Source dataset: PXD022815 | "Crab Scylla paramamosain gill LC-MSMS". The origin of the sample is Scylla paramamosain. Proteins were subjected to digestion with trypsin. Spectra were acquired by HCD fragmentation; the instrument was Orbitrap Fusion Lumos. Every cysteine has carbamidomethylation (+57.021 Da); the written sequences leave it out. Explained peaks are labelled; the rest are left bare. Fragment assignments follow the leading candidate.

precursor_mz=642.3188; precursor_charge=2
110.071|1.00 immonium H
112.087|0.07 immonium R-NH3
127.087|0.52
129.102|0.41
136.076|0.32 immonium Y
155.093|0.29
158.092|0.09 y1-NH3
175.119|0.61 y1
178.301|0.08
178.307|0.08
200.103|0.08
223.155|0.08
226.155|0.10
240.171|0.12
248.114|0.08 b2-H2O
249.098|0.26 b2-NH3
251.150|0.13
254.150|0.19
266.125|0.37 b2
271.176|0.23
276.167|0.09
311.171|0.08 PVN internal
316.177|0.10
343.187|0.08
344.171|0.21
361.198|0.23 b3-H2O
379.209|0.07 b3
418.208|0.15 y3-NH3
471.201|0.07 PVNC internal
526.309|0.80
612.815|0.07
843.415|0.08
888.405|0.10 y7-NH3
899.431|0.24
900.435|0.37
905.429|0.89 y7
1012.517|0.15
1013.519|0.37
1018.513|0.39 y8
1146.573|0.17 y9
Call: HQIPVNCPYR [90%]
Modified residues: only the fixed ones; Molecular formula: C56H86N18O15S; Calculated monoisotopic mass: 1282.6241 Da; Precursor mass error: -0.8 ppm; Matched intensity: 50%; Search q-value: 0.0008; Organism: Scylla paramamosain